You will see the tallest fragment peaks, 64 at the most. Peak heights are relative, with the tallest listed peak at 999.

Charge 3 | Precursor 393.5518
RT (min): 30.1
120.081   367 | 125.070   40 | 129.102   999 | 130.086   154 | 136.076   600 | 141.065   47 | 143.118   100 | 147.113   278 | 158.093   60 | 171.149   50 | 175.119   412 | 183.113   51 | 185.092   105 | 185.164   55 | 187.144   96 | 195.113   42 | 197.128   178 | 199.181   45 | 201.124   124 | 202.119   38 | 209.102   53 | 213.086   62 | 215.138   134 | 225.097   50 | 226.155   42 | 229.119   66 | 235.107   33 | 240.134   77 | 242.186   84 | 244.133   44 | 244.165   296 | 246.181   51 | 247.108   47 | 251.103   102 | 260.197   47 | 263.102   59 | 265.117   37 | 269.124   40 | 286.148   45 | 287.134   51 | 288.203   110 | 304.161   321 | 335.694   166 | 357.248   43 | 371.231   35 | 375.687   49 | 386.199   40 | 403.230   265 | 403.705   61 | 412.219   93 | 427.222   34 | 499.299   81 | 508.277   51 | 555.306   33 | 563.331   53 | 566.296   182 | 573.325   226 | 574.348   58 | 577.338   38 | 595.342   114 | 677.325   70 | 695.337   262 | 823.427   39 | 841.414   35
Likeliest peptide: ELLKEYVER
Estimated confidence: very high, 99%
Could also be: none found
Theoretical neutral mass: 1177.6343 Da
Precursor error: -0.6 ppm
Intensity explained: 37%
Backbone bonds with an ion: 6 of 8
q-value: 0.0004
From protein: Protein THYLAKOID FORMATION 1, chloroplastic (THF1, Q9SKT0)
Precursor neutral mass: 1177.634 Da
Stretches of unproven order: E1-L3
Annotation:
120.081   367 [none] | 125.070   40 [none] | 129.102   999 [none] | 130.086   154 [none] | 136.076   600 [Y immonium] | 141.065   47 [none] | 143.118   100 [none] | 147.113   278 [none] | 158.093   60 [y1-NH3] | 171.149   50 [none] | 175.119   412 [y1] | 183.113   51 [none] | 185.092   105 [none] | 185.164   55 [none] | 187.144   96 [none] | 195.113   42 [none] | 197.128   178 [none] | 199.181   45 [none] | 201.124   124 [none] | 202.119   38 [y3²⁺] | 209.102   53 [none] | 213.086   62 [none] | 215.138   134 [a2] | 225.097   50 [none] | 226.155   42 [none] | 229.119   66 [none] | 235.107   33 [none] | 240.134   77 [none] | 242.186   84 [none] | 244.133   44 [none] | 244.165   296 [none] | 246.181   51 [none] | 247.108   47 [none] | 251.103   102 [none] | 260.197   47 [none] | 263.102   59 [none] | 265.117   37 [none] | 269.124   40 [none] | 286.148   45 [y2-H2O] | 287.134   51 [y2-NH3] | 288.203   110 [none] | 304.161   321 [y2] | 335.694   166 [none] | 357.248   43 [none] | 371.231   35 [internal-LKE] | 375.687   49 [none] | 386.199   40 [y3-NH3] | 403.230   265 [y3] | 403.705   61 [y6-NH3²⁺] | 412.219   93 [y6²⁺] | 427.222   34 [none] | 499.299   81 [none] | 508.277   51 [none] | 555.306   33 [none] | 563.331   53 [none] | 566.296   182 [y4] | 573.325   226 [none] | 574.348   58 [none] | 577.338   38 [none] | 595.342   114 [b5-H2O] | 677.325   70 [y5-H2O] | 695.337   262 [y5] | 823.427   39 [y6] | 841.414   35 [none]

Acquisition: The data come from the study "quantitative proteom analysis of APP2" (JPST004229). Material from Arabidopsis thaliana was analysed. Digestion of the proteins employed trypsin. The spectra come from Orbitrap Exploris 480, and fragmentation was by HCD.